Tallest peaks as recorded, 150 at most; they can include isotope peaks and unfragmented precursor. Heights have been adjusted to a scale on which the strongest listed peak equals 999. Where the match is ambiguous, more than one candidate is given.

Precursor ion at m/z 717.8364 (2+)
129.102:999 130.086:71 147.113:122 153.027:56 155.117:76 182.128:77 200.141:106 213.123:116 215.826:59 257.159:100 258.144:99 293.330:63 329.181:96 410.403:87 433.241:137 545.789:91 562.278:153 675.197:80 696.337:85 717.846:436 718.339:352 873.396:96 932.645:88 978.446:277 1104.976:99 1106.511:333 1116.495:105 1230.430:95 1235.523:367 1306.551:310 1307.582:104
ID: KAEGAGTEEEGTQK (near certain, 99%)
Elemental formula: C57H95N17O26
Mass error: -3.6 ppm
Explained intensity: 63%
Backbone bonds with an ion: 7 of 13
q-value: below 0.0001
Taxon: Rattus norvegicus
Order taken from the database: G4-A5, G6-E9, G11-Q13
Labelled peaks:
129.102  y1-H2O
1235.523  y12
1106.511  y11
1306.551  y13
978.446  y9
562.278  y5
433.241  y4
147.113  y1
200.141  b2
257.159  y2-H2O
258.144  y2-NH3
873.396  b9
329.181  b3
182.128  b2-H2O
130.086  y1-NH3

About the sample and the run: Source organism: Rattus norvegicus. Enzyme: trypsin. The instrument used was Q Exactive.